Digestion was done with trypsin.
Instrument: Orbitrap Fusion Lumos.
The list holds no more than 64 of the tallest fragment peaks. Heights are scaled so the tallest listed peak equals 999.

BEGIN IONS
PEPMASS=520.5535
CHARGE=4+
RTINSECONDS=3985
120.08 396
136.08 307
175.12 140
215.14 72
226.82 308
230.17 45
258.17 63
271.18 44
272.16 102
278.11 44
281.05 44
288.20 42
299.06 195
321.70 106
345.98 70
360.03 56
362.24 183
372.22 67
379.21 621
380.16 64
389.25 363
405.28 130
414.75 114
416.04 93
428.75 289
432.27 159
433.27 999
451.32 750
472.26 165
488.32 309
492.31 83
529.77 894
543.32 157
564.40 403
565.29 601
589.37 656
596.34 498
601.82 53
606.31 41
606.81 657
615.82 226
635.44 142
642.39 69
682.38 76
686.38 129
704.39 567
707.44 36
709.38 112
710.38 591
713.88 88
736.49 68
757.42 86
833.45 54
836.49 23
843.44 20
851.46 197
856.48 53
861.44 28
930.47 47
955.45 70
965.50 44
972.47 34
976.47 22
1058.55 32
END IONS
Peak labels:
y1+ 451.32
y2+ 564.40
y3+ 635.44
y4+ 736.49
b2+ 543.32
b2++ 272.16
b3+ 642.39
b3++ 321.70
b4+ 757.42
b4++ 379.21
b5+ 856.48
b5++ 428.75
b6++ 472.26
b7+ 1058.55
b7++ 529.77
b8++ 565.29
b9++ 615.82
b9-H2O++ 606.81
b11-H2O++ 713.88
int TL 215.14
Match: [TMTpro]-THVDVSDATLTALK[TMTpro] [firm]
Modified residues: a TMTpro tag on the N-terminus and a TMTpro tag on K14
Elemental formula: C79[13C]14H157N19[15N]4O29
Share of listed intensity explained: 42%
Cleavages seen: 12 of 13
Neutral mass: 2078.185 Da
Order taken from the database: T1-H2
Probable co-eluting peptide: [TMTpro]-GAYNFDTVTLR, 3+, precursor 520.95. Ions: y1+ 175.12, y2+ 288.20, y3+ 389.25, b2+ 433.27, y4+ 488.32, y5+ 589.37, b3+ 596.34, y6+ 704.39, b4+ 710.38, y7+ 851.46, y8+ 965.50, b6+ 972.47